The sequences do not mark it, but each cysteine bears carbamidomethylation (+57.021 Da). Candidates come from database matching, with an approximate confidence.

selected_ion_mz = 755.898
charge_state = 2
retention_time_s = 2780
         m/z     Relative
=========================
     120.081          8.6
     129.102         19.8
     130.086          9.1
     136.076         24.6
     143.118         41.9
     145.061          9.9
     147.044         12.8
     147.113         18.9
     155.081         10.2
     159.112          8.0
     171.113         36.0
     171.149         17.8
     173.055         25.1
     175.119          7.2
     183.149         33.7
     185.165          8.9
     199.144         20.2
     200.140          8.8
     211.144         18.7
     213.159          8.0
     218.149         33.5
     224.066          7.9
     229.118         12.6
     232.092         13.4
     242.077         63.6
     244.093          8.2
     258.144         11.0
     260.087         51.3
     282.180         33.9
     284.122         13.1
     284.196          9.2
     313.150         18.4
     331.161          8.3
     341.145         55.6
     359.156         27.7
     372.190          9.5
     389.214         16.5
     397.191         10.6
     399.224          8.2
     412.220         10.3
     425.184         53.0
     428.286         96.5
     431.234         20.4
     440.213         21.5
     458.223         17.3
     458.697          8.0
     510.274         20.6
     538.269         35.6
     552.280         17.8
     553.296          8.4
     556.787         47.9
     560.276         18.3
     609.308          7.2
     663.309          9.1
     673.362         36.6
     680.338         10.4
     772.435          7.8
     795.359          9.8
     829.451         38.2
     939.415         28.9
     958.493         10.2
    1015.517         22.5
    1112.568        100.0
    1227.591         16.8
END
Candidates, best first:
1. GLIDPGEGVLEAANR	almost certain, 99%
Calculated monoisotopic mass: 1509.7787 Da | Backbone bonds with an ion: 11 of 14 | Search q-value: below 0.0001 | Order taken from the database: G1-L2, A12-N14
Fragment ions: 143.118 is a2 | 171.113 is b2 | 175.119 is y1 | 244.093 is internal GEG | 284.122 is internal PGE | 284.196 is b3 | 341.145 is internal PGEG | 399.224 is b4 | 431.234 is y4 | 440.213 is internal PGEGV | 553.296 is b6 | 556.787 is y11^2 | 560.276 is y5 | 673.362 is y6 | 772.435 is y7 | 829.451 is y8 | 958.493 is y9 | 1015.517 is y10 | 1112.568 is y11 | 1227.591 is y12

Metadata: Enzyme: trypsin. MS/MS on Q Exactive, fragmentation by HCD.